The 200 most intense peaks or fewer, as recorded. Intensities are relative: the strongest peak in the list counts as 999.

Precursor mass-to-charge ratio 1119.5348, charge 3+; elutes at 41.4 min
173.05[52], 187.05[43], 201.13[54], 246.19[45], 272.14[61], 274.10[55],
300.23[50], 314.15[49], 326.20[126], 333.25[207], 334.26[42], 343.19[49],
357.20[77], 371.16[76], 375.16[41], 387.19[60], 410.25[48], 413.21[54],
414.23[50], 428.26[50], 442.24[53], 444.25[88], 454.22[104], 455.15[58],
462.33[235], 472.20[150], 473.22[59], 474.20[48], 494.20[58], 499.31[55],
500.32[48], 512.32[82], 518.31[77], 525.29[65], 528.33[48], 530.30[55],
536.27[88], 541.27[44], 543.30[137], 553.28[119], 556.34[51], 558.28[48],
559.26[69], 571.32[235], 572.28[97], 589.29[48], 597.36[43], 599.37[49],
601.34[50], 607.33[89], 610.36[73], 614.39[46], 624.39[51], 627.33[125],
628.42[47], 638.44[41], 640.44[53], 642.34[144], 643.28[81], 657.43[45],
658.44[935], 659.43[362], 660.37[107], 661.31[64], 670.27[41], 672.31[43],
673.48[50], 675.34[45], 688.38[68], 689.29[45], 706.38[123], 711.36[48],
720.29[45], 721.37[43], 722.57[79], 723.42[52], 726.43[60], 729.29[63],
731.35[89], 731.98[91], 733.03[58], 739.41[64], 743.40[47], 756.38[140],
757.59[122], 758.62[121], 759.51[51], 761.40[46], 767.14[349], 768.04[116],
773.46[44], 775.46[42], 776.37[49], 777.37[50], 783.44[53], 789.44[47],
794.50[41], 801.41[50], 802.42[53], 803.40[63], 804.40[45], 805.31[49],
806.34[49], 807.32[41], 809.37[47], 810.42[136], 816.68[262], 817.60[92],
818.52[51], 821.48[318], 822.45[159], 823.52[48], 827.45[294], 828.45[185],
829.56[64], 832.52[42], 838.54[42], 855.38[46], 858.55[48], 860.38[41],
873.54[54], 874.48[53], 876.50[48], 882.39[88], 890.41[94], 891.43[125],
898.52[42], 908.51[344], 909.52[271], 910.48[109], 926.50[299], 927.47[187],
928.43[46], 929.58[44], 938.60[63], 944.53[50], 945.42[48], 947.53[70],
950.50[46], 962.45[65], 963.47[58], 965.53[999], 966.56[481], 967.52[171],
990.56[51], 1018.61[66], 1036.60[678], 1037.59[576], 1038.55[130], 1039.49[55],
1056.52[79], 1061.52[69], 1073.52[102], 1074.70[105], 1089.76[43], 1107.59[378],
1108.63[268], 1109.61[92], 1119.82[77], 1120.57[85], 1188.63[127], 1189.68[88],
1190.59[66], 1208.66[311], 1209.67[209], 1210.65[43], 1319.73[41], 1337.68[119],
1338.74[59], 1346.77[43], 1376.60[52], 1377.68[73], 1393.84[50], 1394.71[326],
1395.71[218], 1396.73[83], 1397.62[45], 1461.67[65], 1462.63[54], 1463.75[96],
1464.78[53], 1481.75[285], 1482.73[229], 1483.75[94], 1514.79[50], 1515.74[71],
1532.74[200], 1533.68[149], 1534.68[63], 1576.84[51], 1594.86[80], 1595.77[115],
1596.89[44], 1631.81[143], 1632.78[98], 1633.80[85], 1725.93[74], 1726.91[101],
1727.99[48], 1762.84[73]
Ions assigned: 246.19 [y2+]; 333.25 [y3+]; 462.33 [y4+]; 658.44 [y6+]; 821.48 [y7+]; 908.51 [y8+]; 965.53 [y9+]; 1036.60 [y10+]; 1107.59 [y11+]; 1208.66 [y12+]; 1337.68 [y13+]; 1394.71 [y14+]; 1481.75 [y15+]; 1594.86 [y16+]; 1725.93 [y17+]; 201.13 [b2+]; 300.23 [b3+]; 357.20 [b4+]; 472.20 [b5+]; 571.32 [b6+]; 642.34 [b7+]; 756.38 [b8+]; 827.45 [b9+]; 926.50 [b10+]; 1073.52 [b11+]; 1188.63 [b12+]; 1461.67 [b15+]; 1532.74 [b16+]; 767.14 [b16++]; 1631.81 [b17+]; 816.68 [b17++]; 1762.84 [b18+]; 640.44 [y6-H2O+]; 890.41 [y8-H2O+]; 947.53 [y9-H2O+]; 1319.73 [y13-H2O+]; 1463.75 [y15-H2O+]; 1576.84 [y16-H2O+]; 454.22 [b5-H2O+]; 553.28 [b6-H2O+]; 739.41 [b8-NH3+]; 810.42 [b9-NH3+]; 1515.74 [b16-NH3+]; 444.25 [y4-H2O+ or a5+]; 543.30 [y5-H2O+ or a6+]; 473.22 [b5+ M+1]; 572.28 [b6+ M+1]; 659.43 [y6+ M+1]; 822.45 [y7+ M+1]; 828.45 [b9+ M+1]; 927.47 [b10+ M+1]; 966.56 [y9+ M+1]; 1108.63 [y11+ M+1]; 1189.68 [b12+ M+1]; 1209.67 [y12+ M+1]; 1338.74 [y13+ M+1]; 1395.71 [y14+ M+1]; 1462.63 [b15+ M+1]; 1482.73 [y15+ M+1]; 1533.68 [b16+ M+1]; 1632.78 [b17+ M+1]
Sequence: AEVGDVANAVFDGTDAVMLSGETAAGSYPVESVK [99%]
Modifications: none
Molecular formula: C144H226N36O54S
Precursor mass error: +1.8 ppm
Intensity explained: 56%
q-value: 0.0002

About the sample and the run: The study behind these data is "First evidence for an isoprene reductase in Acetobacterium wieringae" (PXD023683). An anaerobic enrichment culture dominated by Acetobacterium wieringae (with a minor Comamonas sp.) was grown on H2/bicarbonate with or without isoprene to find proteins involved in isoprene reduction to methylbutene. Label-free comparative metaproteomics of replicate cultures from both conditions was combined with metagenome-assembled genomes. The sample: organism: enrichment culture (Acetobacterium wieringae and Comamonas sp.); material: cells; medium: H2/bicarbonate minimal medium; treatment: no isoprene; time: 10 days. Digestion was done with trypsin. MS/MS on Orbitrap Fusion Lumos, fragmentation by HCD. Fragment tolerance: 0.5 m/z.